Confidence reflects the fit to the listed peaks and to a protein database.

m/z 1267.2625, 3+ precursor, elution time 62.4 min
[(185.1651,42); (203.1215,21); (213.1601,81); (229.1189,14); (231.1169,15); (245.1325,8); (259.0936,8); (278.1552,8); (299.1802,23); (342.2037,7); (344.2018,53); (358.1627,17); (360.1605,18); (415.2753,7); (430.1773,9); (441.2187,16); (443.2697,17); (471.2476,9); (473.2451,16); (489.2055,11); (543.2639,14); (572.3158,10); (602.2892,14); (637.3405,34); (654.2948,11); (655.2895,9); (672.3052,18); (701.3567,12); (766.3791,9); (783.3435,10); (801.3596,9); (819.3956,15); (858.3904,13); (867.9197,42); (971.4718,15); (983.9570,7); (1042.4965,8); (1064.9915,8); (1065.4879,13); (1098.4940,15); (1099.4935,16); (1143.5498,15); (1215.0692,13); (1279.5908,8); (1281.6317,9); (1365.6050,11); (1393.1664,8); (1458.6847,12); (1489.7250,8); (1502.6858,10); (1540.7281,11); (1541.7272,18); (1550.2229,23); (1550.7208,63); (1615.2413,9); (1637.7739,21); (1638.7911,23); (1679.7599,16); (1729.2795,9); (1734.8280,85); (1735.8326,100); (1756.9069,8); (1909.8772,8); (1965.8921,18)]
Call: VLMVEEPSMNLEWLYGC(pam)PPPYHTFEEPVYMK - fair
Precursor neutral mass: 3798.766 Da
Interpreted peaks:
278.1552  y2
441.2187  y3
637.3405  y5
766.3791  y6
1042.4965  y8
1143.5498  y9
1540.7281  y12
1637.7739  y13
819.3956  y13^2
1734.8280  y14
867.9197  y14^2
1965.8921  y16
1064.9915  y17^2
1550.2229  y25^2
213.1601  b2
344.2018  b3
443.2697  b4
572.3158  b5
701.3567  b6
1541.7272  b13-NH3
185.1651  a2
415.2753  a4
203.1215  int MV-CO
229.1189  int VE
231.1169  int MV
245.1325  int LM
259.0936  int EE
358.1627  int VEE
360.1605  int MVE
430.1773  int PSMN
473.2451  int LMVE
489.2055  int MVEE
543.2639  int PSMNL
672.3052  int PSMNLE
1065.4879  y17^2 isotope
1550.7208  y25^2 isotope
1638.7911  y13 isotope
1735.8326  y14 isotope

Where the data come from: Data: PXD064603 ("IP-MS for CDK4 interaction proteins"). Sampled organism(s): Homo sapiens. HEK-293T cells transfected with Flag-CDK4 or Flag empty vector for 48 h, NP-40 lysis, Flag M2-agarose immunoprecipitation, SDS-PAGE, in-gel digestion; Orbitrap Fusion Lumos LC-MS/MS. Sample conditions: strain: HEK-293T; material: cells; genotype: Flag-CDK4 overexpression; treatment: anti-Flag immunoprecipitation; time: 48 h after transfection; extract: Flag M2-agarose pull-down, SDS-PAGE. Digestion was done with trypsin. The spectra come from Orbitrap Fusion Lumos, and fragmentation was by HCD.